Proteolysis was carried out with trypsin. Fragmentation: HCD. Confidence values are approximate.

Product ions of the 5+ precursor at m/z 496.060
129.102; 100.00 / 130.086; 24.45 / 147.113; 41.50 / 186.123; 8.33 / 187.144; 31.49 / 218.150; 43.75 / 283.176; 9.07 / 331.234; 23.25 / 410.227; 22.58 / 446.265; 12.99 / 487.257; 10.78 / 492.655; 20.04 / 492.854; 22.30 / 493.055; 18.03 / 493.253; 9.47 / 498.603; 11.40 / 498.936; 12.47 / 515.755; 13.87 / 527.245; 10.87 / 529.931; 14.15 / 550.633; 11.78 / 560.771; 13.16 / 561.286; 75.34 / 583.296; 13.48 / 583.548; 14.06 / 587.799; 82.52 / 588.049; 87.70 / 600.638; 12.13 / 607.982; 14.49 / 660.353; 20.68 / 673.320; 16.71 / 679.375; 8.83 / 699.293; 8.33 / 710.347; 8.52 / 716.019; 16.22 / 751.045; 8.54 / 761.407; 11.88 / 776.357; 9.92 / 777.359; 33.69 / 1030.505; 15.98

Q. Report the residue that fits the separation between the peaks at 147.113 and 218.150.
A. Delta = 71.037; match: alanine (A) (residue mass 71.037).

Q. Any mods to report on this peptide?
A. Yes, report deamidation on N8 and deamidation on N20.

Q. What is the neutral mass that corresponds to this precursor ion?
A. The expression (m/z − 1.00728) × 5 evaluates to 2475.264 Da.

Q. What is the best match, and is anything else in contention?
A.
  KPGKEDGN(deam)GVHVVKPGDTVN(deam)DIAK (0.85)

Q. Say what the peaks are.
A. 129.102 is y1-H2O, 561.286 is y5, 218.150 is y2, 147.113 is y1, 130.086 is y1-NH3, 331.234 is y3, 492.854 is p-NH3 5+ isotope, 660.353 is y6, 492.655 is p-NH3 5+, 493.055 is p-NH3 5+ 2nd isotope, 716.019 is b21 3+, 1030.505 is y10, 607.982 is y18 3+, 515.755 is y10 2+, 560.771 is b11 2+, 446.265 is y4, 498.936 is y14 3+ isotope, 761.407 is y7, 550.633 is y16 3+, 498.603 is y14 3+, 527.245 is internal-PGKED, 493.253 is p-NH3 5+ 3rd isotope, 283.176 is b3, 751.045 is y22 3+, 186.123 is internal-GK